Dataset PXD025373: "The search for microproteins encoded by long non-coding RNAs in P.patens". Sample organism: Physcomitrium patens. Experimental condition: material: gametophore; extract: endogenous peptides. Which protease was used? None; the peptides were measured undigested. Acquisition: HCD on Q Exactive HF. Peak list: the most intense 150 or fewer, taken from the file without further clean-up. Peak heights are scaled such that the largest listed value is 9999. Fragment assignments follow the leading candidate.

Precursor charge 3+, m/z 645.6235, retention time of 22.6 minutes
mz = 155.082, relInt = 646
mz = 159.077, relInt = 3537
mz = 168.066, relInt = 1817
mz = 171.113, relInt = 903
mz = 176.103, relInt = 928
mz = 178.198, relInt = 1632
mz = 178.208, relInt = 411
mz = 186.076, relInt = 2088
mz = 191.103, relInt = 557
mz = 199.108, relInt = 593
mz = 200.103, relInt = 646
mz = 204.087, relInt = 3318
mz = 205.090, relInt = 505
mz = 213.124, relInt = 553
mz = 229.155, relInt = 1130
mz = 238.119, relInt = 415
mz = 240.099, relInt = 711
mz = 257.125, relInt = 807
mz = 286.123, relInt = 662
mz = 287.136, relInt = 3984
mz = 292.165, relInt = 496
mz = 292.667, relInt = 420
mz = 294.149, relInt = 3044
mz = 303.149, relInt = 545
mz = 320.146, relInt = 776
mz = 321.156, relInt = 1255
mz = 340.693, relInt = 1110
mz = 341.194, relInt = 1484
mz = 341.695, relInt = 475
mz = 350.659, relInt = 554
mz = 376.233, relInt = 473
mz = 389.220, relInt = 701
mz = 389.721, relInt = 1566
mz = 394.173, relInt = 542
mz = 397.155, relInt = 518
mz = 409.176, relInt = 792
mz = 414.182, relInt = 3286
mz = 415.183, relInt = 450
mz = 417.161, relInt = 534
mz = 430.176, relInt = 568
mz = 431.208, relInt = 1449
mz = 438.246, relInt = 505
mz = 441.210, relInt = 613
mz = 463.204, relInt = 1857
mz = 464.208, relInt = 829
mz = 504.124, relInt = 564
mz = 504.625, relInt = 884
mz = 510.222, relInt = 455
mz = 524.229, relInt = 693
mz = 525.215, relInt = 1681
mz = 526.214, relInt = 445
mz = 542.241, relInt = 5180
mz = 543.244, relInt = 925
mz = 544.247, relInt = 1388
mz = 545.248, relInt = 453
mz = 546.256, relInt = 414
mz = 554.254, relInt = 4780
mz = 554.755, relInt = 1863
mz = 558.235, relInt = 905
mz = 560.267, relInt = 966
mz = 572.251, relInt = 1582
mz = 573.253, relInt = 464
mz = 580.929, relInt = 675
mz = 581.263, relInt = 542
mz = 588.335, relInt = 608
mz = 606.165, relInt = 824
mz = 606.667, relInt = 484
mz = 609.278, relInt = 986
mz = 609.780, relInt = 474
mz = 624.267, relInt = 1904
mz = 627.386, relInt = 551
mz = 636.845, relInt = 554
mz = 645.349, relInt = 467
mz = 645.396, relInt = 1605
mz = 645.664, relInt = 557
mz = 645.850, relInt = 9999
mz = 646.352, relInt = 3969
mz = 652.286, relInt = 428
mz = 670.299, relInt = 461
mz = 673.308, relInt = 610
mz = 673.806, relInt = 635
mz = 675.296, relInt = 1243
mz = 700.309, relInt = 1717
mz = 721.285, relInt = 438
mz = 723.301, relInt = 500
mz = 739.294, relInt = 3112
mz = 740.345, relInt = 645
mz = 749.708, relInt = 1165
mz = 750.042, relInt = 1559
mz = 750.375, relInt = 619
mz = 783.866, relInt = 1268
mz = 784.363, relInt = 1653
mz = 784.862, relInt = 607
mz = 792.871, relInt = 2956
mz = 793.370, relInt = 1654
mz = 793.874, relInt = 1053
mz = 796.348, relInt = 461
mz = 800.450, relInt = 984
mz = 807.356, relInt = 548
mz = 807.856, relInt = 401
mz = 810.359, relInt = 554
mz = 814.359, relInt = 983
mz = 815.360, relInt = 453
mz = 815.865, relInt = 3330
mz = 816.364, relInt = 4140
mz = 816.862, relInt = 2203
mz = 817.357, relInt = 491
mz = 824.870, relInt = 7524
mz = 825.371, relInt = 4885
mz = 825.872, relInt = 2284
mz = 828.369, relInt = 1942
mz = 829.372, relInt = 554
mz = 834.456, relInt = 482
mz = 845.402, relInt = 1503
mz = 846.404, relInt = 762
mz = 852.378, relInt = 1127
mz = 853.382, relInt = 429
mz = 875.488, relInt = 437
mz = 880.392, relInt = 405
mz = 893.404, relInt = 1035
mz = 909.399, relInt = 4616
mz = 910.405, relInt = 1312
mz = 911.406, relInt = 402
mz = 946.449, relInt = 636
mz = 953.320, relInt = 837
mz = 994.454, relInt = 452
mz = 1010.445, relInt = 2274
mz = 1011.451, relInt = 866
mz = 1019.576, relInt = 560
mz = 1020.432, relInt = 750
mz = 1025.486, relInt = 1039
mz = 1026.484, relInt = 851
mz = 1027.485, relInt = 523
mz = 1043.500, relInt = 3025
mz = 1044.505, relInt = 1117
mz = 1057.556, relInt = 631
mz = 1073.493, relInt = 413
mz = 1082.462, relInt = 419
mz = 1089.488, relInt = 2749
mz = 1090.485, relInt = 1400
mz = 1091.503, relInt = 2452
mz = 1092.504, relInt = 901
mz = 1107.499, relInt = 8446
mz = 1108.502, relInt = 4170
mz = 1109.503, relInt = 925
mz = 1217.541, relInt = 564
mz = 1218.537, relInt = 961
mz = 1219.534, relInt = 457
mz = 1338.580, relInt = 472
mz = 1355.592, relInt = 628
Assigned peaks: y10 1107.499 | y15^2+ 824.870 | internal PGMQQ 542.241 | y15^2+ isotope 825.371 | y10^2+ 554.254 | y8 909.399 | y10 isotope 1108.502 | y15-NH3^2+ 816.364 | b3 287.136 | b2 159.077 | y15-H2O^2+ 815.865 | internal QPGM 414.182 | y6 739.294 | y2 294.149 | y10-CH4SO 1043.500 | y15-CH4SO^2+ 792.871 | y10-H2O 1089.488 | y15^2+ 2nd isotope 825.872 | y9 1010.445 | y15-NH3^2+ isotope 816.862 | b8 828.369 | y5 624.267 | y10^2+ isotope 554.755 | b7 700.309 | y15-CH4SO^2+ isotope 793.370 | b6 572.251 | y8-CH4SO 845.402 | y10-H2O isotope 1090.485 | y8 isotope 910.405 | y6-CH4SO 675.296 | y7 852.378 | y10-CH4SO isotope 1044.505 | y15-CH4SO^2+ 2nd isotope 793.874 | y11-H2O^2+ 609.278 | y5-CH4SO 560.267 | y11-NH3 1218.537 | internal PGMQQ isotope 543.244 | y10 2nd isotope 1109.503 | internal GL 171.113 | y9 isotope 1011.451 | internal QQ 257.125 | y3 409.176 | y8-CH4SO isotope 846.404 | internal PGM 286.123 | internal AQ 200.103 | internal PG 155.082 | y9-CH4SO 946.449 | y12-NH3^2+ 673.806 | b5 441.210 | y12-H2O^2+ 673.308 | internal PT 199.108 | y11-H2O 1217.541 | b8 isotope 829.372 | b8-H2O 810.359 | y15-NH3^2+ 2nd isotope 817.357 | y11-H2O^2+ isotope 609.780 | b6 isotope 573.253 | y11-NH3 isotope 1219.534 | y4 510.222 | internal QPGM isotope 415.183 | y6-H2O 721.285 | y7 isotope 853.382 | y16-NH3^2+ 880.392 | y8 2nd isotope 911.406
Likeliest peptide: SAQPGMQQPTGLDNTDM(+15.99)K (0.99)
PTMs: oxidation on M17 | Formula: C77H127N23O31S2 | Theoretical neutral mass: 1933.8510 Da | Error: -1.2 ppm | Explained intensity: 58% | Cleavages seen: 14 of 17 | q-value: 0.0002 | Observed mass: 1933.849 Da | Order not shown by the fragments: S1-A2, P4-G5, M17-K18